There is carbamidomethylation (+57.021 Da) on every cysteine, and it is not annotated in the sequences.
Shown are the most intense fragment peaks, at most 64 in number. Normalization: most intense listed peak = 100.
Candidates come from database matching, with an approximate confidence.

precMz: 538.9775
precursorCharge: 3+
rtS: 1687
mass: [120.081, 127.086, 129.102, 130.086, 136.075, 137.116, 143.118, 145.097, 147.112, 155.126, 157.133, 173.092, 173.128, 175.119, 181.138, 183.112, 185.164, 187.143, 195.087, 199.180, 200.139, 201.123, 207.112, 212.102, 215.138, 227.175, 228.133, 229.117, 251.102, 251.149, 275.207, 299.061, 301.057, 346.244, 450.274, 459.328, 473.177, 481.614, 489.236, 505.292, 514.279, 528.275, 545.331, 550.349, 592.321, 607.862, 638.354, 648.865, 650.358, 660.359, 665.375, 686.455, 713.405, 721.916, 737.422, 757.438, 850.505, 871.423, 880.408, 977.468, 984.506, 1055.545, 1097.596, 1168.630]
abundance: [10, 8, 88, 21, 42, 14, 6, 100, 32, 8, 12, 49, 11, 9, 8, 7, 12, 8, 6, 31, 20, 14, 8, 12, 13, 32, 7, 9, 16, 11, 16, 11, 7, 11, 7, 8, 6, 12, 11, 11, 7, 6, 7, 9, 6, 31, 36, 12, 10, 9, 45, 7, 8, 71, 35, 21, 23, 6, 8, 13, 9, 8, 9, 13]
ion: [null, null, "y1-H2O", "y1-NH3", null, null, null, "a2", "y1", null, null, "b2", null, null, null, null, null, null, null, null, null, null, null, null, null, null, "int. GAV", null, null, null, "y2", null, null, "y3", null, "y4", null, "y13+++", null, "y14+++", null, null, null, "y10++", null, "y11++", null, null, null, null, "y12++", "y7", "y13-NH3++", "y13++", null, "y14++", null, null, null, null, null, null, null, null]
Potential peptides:
1. TALDDRKEGAVLAKK 0.99
Modifications: none; Theoretical neutral mass: 1613.9101 Da; Explained intensity: 48%; Protein match: Sulfhydryl oxidase 1 (QSOX1, O00391); Location: 373-387; Precursor neutral mass: 1613.911 Da

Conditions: The analysed material came from Homo sapiens. Conditions of this sample: strain: MDA-MB-231; material: conditioned medium (secretome); method: SILAC, Q Exactive. Protease: trypsin. Which fragmentation method? HCD.